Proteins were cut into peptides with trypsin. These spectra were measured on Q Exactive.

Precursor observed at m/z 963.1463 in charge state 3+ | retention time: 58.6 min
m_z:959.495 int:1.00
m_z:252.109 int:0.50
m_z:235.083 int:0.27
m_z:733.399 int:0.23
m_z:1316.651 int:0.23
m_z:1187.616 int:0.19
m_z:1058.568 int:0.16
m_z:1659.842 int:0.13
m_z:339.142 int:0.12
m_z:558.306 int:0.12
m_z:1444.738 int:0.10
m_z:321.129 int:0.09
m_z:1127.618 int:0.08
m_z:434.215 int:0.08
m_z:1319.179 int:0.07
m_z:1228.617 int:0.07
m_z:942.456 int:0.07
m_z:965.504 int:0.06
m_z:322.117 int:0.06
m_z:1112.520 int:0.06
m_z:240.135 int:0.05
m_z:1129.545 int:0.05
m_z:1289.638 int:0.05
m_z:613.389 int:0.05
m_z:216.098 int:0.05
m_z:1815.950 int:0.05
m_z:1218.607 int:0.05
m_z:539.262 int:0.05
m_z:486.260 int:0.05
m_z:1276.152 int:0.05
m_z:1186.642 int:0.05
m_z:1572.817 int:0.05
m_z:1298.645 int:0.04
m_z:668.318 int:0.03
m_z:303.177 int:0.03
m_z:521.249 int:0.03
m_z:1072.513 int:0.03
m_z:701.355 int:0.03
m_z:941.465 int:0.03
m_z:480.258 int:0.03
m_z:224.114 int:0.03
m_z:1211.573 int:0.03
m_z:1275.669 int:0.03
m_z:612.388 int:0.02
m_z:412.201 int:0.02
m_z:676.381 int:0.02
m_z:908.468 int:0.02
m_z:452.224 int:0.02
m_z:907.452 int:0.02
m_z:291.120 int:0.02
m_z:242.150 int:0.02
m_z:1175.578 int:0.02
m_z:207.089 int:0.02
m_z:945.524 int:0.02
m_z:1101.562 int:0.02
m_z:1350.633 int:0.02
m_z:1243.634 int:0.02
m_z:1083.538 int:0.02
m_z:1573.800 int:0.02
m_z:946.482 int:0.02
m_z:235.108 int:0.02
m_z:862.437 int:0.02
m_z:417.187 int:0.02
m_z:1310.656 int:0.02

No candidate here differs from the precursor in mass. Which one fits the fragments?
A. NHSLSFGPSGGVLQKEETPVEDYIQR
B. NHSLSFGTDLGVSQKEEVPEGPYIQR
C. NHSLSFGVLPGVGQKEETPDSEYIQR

The answer is B. b and y ions matched in the spectrum: 9 for A, 23 for B and 7 for C.

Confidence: 0.99
Peak annotations: 216.10: int SQ | 224.11: a2+ | 235.08: b2-NH3+ | 235.11: int SF | 242.15: int IQ | 252.11: b2+ | 303.18: y2+ | 321.13: b3-H2O+ | 322.12: b3-NH3+ | 339.14: b3+ | 434.22: b4-H2O+ | 452.22: b4+ | 480.26: y8++ | 486.26: int KEEV | 521.25: b5-H2O+ | 539.26: b5+ | 668.32: b6-H2O+ | 676.38: y5+ | 733.40: y6+ | 862.44: y7+ | 908.47: y16++ | 942.46: y8-NH3+ | 959.50: y8+ | 1058.57: y9+ | 1072.51: b10+ | 1101.56: y20++ | 1112.52: b11-NH3+ | 1129.55: b11+ | 1187.62: y10+ | 1211.57: b12-NH3+ | 1218.61: y22++ | 1228.62: b12+ | 1298.65: y11-H2O+ | 1316.65: y11+ | 1444.74: y12+ | 1572.82: y13+ | 1659.84: y14+ | 1815.95: y16+